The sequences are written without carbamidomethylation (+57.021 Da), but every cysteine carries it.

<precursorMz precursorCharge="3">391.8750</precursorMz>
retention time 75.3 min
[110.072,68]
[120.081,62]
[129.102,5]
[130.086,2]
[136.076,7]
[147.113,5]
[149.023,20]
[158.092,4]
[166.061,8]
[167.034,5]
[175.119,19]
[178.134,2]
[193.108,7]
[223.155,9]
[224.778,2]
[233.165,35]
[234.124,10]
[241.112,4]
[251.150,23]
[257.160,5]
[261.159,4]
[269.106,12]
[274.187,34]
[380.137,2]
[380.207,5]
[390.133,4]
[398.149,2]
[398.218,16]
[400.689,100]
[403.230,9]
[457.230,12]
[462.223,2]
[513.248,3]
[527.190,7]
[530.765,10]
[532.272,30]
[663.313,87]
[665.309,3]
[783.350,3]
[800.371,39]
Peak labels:
ion	m/z
y1	175.119
y2	274.187
y3	403.230
y4	532.272
y5	663.313
y6	800.371
y6 2+	400.689
y7 2+	457.230
y8 2+	530.765
b2	261.159
y1-NH3	158.092
y2-NH3	257.160
y6-NH3	783.350
a2	233.165
int. LH-CO	223.155
int. HM-CO	241.112
int. LH	251.150
int. HM	269.106
int. HME-H2O	380.137
int. MEE	390.133
int. HME	398.149
int. FLH	398.218
int. HMEE	527.190
Imm-H	110.072
Imm-F	120.081
Best match: IFLHMEEVR
Chance of being right: 99%
Modified residues: none
Molecular formula: C53H84N14O14S
Calculated monoisotopic mass: 1172.6012 Da
Precursor mass error: +1.7 ppm
Explained intensity: 87%
Bonds covered: 8 of 8
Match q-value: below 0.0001
Stretches of unproven order: none

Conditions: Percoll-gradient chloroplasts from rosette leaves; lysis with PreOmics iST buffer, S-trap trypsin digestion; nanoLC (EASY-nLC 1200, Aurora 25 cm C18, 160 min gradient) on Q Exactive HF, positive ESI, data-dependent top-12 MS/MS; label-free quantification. Sample details: organism: Arabidopsis thaliana; strain: Col-0; material: purified chloroplasts from rosette leaves; time: about 9 weeks after sowing; medium: potting mix, short day (10 h light); extract: PreOmics iST lysis, S-trap tryptic digest. Enzyme used for proteolysis: trypsin. Instrument and fragmentation method: Q Exactive HF, HCD.